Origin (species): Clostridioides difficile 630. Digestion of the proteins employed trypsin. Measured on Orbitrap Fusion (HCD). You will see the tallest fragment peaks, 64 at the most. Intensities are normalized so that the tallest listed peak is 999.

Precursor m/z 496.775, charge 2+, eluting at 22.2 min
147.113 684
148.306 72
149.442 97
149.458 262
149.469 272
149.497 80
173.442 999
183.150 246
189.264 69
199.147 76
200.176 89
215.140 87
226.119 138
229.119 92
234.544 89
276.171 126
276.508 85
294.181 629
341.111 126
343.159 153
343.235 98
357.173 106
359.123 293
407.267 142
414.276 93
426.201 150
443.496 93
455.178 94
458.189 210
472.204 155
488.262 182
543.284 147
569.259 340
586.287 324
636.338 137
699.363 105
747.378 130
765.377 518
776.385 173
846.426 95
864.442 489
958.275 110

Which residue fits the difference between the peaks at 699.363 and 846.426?
They sit 147.063 apart, and that matches phenylalanine (F) (residue mass 147.068).

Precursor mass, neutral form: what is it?
M = (m/z − 1.00728) × 2 = 991.535 Da.

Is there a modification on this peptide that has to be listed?
No modification to report.

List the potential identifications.
KVENDIFK
Estimated probability: 0.99

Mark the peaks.
147.11	y1
294.18	y2
765.38	y6
864.44	y7
569.26	b5-NH3
586.29	b5
458.19	internal VEND
488.26	precursor-NH3(2+)
472.20	internal ENDI
343.16	internal VEN
407.27	y3
636.34	y5
747.38	y6-H2O
276.17	y2-H2O
699.36	b6
846.43	b7
229.12	internal VE
200.18	a2

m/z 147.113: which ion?
The peak at m/z 147.113 is the ion y1, which here means the last residue (K), charge 1+.

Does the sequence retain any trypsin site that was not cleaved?
No cut occurred after K1, so the count is 1.